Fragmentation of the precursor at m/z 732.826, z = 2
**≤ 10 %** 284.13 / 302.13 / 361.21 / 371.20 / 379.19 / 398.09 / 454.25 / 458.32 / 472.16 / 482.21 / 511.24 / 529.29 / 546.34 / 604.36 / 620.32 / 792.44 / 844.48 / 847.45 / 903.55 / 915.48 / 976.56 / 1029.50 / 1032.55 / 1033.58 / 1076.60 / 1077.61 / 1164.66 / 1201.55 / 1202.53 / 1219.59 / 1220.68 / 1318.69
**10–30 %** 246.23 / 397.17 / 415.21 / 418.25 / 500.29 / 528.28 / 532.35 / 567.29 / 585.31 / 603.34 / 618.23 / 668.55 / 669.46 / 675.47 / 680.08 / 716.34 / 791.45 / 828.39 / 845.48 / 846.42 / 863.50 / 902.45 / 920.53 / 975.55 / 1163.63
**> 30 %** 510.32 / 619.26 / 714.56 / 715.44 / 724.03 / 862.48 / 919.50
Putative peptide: ED[Carbamidomethyl]STIQDSNGDVK 50% or E[Carbamidomethyl]DSTIQDSNGDVK 15% or [Carbamidomethyl]-EDSTIQDSNGDVK 5%
The fragments leave the site open.
Neutral mass: 1463.637 Da
What each peak is (top candidate):
246.23 y(2)+
418.25 y(4)+
532.35 y(5)+
619.26 y(6)+
862.48 y(8)+
975.55 y(9)+
1076.60 y(10)+
1163.63 y(11)+
668.55 y(12)++
302.13 b(2)+
603.34 b(5)+
846.42 b(7)+
1219.59 b(11)+
844.48 y(8)-H2O+
845.48 y(8)-NH3+
284.13 b(2)-H2O+
371.20 b(3)-H2O+
472.16 b(4)-H2O+
585.31 b(5)-H2O+
828.39 b(7)-H2O+
915.48 b(8)-H2O+
1029.50 b(9)-H2O+
1201.55 b(11)-H2O+
1202.53 b(11)-NH3+
724.03 p-H2O++
620.32 y(6)+ M+1
847.45 b(7)+ M+1
863.50 y(8)+ M+1
976.56 y(9)+ M+1
1077.61 y(10)+ M+1
1164.66 y(11)+ M+1
1220.68 b(11)+ M+1

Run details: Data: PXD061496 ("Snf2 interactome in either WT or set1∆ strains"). Sample species: Saccharomyces cerevisiae. Conditions of this sample: material: Snf2-GFP affinity purification; extract: GFP nanobody pull-down, in-gel trypsin digest. For digestion, trypsin was used. Instrument | Orbitrap Fusion. Low-resolution MS/MS; allow 0.5 m/z on fragment masses.